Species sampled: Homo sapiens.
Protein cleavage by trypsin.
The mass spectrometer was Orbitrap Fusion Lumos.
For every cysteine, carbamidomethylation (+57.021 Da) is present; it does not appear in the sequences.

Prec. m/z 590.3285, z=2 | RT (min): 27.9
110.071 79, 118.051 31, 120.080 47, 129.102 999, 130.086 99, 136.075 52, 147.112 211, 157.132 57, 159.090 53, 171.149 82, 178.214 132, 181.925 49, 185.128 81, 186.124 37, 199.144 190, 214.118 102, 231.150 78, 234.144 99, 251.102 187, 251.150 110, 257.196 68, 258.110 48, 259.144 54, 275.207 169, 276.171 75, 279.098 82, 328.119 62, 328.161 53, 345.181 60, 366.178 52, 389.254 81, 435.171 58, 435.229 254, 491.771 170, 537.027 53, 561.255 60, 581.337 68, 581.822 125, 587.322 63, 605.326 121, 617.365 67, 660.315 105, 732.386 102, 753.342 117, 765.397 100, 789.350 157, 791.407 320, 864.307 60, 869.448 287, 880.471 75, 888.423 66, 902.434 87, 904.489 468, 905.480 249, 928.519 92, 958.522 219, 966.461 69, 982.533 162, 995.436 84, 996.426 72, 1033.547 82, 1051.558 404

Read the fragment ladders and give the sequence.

In neutral form, the 2+ precursor at m/z 590.3285 has a mass of 1178.642 Da.

y-ion ladder, read starting at the C-terminus, from H2O plus a proton (19.018):
y1 147.112: +128.094 = K
y2 275.207: +128.095 = K
y(n) 605.326: +330.119 = a gap (residues unknown)
y(n) 791.407: +186.081 = W
y(n) 904.489: +113.082 = L/I
y(n) 1051.558: +147.069 = F
End of the y ladder to MH+: 128.09 = K

Take a proton (1.007) as the start and read the b series from the N-terminus:
b2 276.171: +275.164 = a gap consistent with F + K
b3 389.254: +113.083 = L/I
b(n) 1033.547: +644.293 = a gap (residues unknown)
Last b -> MH+ - H2O (whole peptide): 128.09 = K

Together the steps give KFLW[330.119]KK, with each open stretch written as its mass. L stands for leucine or isoleucine, which have the same mass.

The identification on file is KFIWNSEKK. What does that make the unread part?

NSE weighs 330.118, for the gap of 330.119.
Its calculated mass is 1178.645 Da, and the precursor gives 1178.642.

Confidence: 0.99
Fragment ions: y1-H2O+ = 129.102 | y7+ = 904.489 | y8+ = 1051.558 | y6+ = 791.407 | y1+ = 147.112 | y2+ = 275.207 | p-NH3++ = 581.822 | y5+ = 605.326 | y1-NH3+ = 130.086 | b8+ = 1033.547 | b3+ = 389.254 | b2+ = 276.171 | y2-H2O+ = 257.196 | b7-NH3+ = 888.423 | b2-NH3+ = 259.144 | imm. W = 159.090 | imm. F = 120.080
Probable co-eluting peptide: VVIHDLQQTK, 2+, precursor 590.84. Ions: b2+ = 199.144 | y5+ = 617.365 | y6+ = 732.386 | y7+ = 869.448 | y8+ = 982.533